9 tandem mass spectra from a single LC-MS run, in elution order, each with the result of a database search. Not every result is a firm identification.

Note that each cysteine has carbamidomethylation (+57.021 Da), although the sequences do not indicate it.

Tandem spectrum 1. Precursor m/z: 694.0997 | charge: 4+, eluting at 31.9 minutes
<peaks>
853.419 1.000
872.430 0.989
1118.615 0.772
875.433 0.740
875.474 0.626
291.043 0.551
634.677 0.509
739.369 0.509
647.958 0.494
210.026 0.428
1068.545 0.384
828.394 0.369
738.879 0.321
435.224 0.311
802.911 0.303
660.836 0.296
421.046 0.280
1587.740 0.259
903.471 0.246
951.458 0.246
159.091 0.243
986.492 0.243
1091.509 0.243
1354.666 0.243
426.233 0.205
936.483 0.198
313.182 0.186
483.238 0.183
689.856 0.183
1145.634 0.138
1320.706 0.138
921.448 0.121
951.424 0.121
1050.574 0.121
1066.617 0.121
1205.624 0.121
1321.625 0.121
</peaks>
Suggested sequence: VNWKADGTPVTQGVDTTQPSKQSNSK
Probability correct: 90%
Marked peaks:
imm(W) 159.091
y4 435.224
y12²⁺ 660.836
prec-NH3⁴⁺ 689.856
y14²⁺ 738.879
y15²⁺ 802.911
y16²⁺ 853.419
b8 872.430
y8 875.474
b9-H2O 951.458
y9-NH3 986.492
b10 1068.545
y11 1205.624
b13 1354.666
y15-NH3 1587.740

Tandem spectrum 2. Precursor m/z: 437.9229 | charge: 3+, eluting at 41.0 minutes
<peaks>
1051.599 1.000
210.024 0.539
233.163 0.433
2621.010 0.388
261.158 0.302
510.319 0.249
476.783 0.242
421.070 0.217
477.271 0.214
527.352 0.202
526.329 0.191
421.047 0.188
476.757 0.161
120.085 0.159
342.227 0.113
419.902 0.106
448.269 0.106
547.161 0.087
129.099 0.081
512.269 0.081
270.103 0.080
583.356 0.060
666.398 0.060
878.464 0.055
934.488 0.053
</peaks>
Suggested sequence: FLNLAHNKINK
Probability correct: 45%
Competing matches: something else 55%
Marked peaks:
a2 233.163
b2 261.158
b9 1051.599

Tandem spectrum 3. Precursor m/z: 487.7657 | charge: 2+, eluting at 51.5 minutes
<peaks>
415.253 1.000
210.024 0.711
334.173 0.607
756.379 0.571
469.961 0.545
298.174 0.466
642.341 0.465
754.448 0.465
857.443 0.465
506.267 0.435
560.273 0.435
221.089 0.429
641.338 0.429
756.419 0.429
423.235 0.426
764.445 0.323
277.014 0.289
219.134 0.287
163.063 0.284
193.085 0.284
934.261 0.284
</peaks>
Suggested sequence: AVGSTSGVPTV
Probability correct: 70%
Competing matches: something else 30%
Marked peaks:
y2 219.134
y3-H2O 298.174
y4 415.253
b7 560.273
b8-H2O 641.338
y7-H2O 642.341
b9 756.379
b10 857.443

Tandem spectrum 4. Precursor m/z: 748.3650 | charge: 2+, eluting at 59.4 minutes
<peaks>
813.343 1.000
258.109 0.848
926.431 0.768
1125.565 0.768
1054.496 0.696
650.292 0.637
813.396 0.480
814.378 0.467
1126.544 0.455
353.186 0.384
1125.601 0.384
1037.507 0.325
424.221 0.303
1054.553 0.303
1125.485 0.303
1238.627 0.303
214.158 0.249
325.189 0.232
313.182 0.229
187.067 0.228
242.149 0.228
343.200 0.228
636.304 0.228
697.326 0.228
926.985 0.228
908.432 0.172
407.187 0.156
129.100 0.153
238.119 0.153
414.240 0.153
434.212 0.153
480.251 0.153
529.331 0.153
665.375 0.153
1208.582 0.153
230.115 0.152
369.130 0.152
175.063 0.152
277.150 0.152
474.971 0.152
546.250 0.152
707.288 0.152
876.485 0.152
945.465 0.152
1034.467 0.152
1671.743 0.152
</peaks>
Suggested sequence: EGAIAQLYSEMAGR
Probability correct: 90%
Marked peaks:
a3 230.115
internal QL 242.149
b3 258.109
b4-H2O 353.186
y7²⁺ 407.187
b5-H2O 424.221
y4 434.212
y6 650.292
y7 813.343
y8-H2O 908.432
y8 926.431
y9 1054.496
y11 1238.627

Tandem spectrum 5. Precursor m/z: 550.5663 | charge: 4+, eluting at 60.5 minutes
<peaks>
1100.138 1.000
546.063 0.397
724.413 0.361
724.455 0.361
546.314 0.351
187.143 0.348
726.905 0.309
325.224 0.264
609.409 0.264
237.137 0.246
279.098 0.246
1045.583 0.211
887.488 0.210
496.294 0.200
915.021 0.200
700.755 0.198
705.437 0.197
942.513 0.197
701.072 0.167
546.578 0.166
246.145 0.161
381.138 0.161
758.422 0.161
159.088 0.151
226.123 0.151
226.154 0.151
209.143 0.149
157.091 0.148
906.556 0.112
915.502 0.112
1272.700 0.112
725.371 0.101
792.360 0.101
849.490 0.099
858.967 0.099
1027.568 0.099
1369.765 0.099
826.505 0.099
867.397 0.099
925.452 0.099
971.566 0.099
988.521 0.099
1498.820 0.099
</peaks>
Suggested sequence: VGTILSIDKNIGTYDIIHVK
Probability correct: 90%
Marked peaks:
prec-H2O⁴⁺ 546.063
prec-NH3⁴⁺ 546.314
y5 609.409
y6 724.455
y13²⁺ 758.422
y7 887.488
y16²⁺ 915.021
y17²⁺ 971.566
y9-H2O 1027.568
y9 1045.583
prec²⁺ 1100.138
y11 1272.700
y13-NH3 1498.820

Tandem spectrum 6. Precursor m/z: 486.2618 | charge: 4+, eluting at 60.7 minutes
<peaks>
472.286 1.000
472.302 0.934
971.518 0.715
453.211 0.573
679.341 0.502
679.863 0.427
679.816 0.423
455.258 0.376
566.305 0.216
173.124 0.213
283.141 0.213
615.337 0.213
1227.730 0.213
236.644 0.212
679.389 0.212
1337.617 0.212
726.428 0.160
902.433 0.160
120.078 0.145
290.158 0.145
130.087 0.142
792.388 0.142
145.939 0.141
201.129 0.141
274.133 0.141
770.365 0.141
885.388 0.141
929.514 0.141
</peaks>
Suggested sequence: SLHDIFGDKICALPSLR
Probability correct: 90%
Marked peaks:
imm(F) 120.078
y4²⁺ 236.644
b4 453.211
y4-NH3 455.258
y4 472.286
y11²⁺ 615.337
b12²⁺ 679.341
y12-H2O²⁺ 679.863
y8 929.514
prec²⁺ 971.518

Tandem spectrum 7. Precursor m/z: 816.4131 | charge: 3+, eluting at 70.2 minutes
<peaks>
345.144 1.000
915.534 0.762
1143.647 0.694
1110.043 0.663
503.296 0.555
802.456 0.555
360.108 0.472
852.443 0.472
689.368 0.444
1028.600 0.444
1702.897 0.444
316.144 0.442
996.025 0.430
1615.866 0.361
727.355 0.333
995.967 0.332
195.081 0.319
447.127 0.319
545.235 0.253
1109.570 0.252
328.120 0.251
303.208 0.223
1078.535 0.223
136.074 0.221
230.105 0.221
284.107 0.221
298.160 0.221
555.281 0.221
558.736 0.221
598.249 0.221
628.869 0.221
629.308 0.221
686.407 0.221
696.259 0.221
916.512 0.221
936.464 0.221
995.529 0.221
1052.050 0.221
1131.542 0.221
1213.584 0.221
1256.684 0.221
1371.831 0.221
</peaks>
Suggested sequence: TQDISSISDEDIDIILADAEKR
Probability correct: 90%
Marked peaks:
b3-NH3 328.120
b3 345.144
internal DED 360.108
y4 503.296
y11²⁺ 628.869
y6 689.368
b7-H2O 727.355
y7 802.456
y8 915.534
y18²⁺ 995.529
y18²⁺ 13C 996.025
y9 1028.600
y19²⁺ 1052.050
y20²⁺ 1109.570
y10 1143.647
y15 1702.897

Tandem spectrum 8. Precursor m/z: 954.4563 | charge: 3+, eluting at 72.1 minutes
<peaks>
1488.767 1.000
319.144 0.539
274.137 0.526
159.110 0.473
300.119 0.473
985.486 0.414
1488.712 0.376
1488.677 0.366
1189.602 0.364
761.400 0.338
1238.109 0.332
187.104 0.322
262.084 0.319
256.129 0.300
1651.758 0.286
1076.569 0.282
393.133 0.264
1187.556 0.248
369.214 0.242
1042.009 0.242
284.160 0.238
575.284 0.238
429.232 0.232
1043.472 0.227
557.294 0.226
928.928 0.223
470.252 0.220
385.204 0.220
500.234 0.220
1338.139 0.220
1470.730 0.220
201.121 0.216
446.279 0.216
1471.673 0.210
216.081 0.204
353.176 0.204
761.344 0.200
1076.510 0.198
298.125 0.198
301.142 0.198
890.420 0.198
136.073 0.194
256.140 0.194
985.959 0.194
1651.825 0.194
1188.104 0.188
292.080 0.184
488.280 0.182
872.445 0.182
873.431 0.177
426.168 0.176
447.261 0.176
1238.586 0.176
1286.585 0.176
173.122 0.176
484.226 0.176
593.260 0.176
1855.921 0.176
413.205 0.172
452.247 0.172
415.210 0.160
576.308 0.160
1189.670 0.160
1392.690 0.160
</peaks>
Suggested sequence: SVSLTCMINGFYPSDISVEWEKNGK
Probability correct: 99%
Marked peaks:
imm(Y) 136.073
a2 159.110
b2 187.104
b3-H2O 256.129
b3 274.137
internal PSD 300.119
internal NGF 319.144
b4-H2O 369.214
internal PSDI 413.205
y4 446.279
b5-H2O 470.252
b5 488.280
y5-H2O 557.294
b7-H2O 761.344
y6 761.400
y7-H2O 872.445
y7-NH3 873.431
y7 890.420
y17²⁺ 985.486
y18²⁺ 1042.009
y20²⁺ 1187.556
y10 1189.602
y23²⁺ 1338.139
y13-H2O 1470.730
y13 1488.712
y14 1651.825
y16 1855.921

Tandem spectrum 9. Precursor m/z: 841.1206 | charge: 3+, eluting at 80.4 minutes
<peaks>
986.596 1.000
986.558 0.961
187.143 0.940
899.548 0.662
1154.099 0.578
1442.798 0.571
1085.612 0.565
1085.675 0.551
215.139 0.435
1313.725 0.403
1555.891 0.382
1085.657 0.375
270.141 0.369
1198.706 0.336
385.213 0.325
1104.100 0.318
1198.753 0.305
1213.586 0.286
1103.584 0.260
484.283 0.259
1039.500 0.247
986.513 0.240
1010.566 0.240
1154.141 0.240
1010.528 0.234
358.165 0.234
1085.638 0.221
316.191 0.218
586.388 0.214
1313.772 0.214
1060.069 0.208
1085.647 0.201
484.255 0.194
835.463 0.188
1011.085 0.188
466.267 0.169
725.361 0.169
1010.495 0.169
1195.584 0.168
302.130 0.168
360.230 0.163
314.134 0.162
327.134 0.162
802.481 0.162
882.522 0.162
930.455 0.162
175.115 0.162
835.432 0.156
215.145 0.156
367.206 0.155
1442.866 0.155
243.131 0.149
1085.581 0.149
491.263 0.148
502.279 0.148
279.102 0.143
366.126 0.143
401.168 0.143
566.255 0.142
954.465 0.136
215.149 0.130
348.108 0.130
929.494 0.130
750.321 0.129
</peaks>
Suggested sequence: TLTSVYDSVLEDIVSPSEIIGKR
Probability correct: 99%
Marked peaks:
a2 187.143
b2 215.139
internal LE 243.131
internal PSE 314.134
b3 316.191
y3 360.230
b4-H2O 385.213
internal SPSE 401.168
b5-H2O 484.283
b5 502.279
y7 802.481
prec-NH3³⁺ 835.432
y8-NH3 882.522
y8 899.548
y9 986.558
y18²⁺ 1010.528
y19²⁺ 1060.069
y10 1085.638
y20²⁺ 1103.584
y21²⁺ 1154.099
y11 1198.706
y12 1313.725
y13 1442.798
y14 1555.891

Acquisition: The protease used was trypsin.